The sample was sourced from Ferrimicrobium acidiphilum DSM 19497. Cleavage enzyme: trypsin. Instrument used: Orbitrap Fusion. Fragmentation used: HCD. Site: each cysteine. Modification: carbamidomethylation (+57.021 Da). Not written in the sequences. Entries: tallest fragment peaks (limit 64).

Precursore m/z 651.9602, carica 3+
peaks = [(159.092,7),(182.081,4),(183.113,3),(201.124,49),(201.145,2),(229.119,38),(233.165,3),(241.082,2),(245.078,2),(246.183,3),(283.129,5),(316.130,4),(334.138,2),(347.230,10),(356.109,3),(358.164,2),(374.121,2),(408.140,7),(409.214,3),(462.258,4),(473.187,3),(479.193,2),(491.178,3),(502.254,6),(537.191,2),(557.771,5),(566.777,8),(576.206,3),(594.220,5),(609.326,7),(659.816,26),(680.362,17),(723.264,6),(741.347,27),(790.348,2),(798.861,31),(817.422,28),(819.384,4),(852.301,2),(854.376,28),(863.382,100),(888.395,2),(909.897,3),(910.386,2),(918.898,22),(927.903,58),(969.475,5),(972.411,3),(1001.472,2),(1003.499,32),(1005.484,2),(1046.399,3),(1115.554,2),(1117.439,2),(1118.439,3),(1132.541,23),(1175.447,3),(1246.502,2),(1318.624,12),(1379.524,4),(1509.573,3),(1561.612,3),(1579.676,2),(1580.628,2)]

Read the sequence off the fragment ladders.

Since the precursor at m/z 651.9602 has charge 3+, its neutral mass is 1952.859 Da.

y series from the C-terminal end, starting value H2O + H+ (19.018):
y2 246.183: +227.165 = possibly K + V
y3 347.230: +101.047 = T
y4 462.258: +115.028 = D
y5 609.326: +147.068 = F
y6 680.362: +71.036 = A
y7 817.422: +137.060 = H
y8 1003.499: +186.077 = W
y9 1132.541: +129.042 = E
y10 1318.624: +186.083 = W
Gap between the last y ion and the whole peptide (MH+): 635.24 = an open gap

b series, reading in from the N-terminus, initial value a proton (1.007):
b2 229.119: +228.112 = possibly D + L/I, or E + V, or M + P
b3 358.164: +129.045 = E
b4 473.187: +115.023 = D

Across the two ladders, b 473.187 to the complement of y 1318.624: 163.06 = Y

Combined: {228.112}EDYWEWHAFDT{227.165}. These steps give only the mass of each gap.

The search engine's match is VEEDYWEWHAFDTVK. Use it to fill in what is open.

VE accounts for the 228.112 gap (calc. 228.111).
VK accounts for the 227.165 gap (calc. 227.163).
Peptide mass: 1952.858 Da (calculated).

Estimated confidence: very strong, 99%
Marked peaks: 246.183: y2, 347.230: y3, 462.258: y4, 609.326: y5, 680.362: y6, 817.422: y7, 409.214: y7^2, 1003.499: y8, 502.254: y8^2, 1132.541: y9, 566.777: y9^2, 1318.624: y10, 659.816: y10^2, 741.347: y11^2, 798.861: y12^2, 863.382: y13^2, 927.903: y14^2, 229.119: b2, 358.164: b3, 473.187: b4, 557.771: y9-H2O^2, 1579.676: y12-NH3, 790.348: y12-NH3^2, 854.376: y13-H2O^2, 918.898: y14-H2O^2, 201.124: a2, 245.078: ED internal, 316.130: WE internal, 334.138: AFD internal, 356.109: EED-H2O internal, 374.121: EED internal, 408.140: EDY internal, 479.193: YWE internal, 594.220: EDYW internal, 159.092: immonium W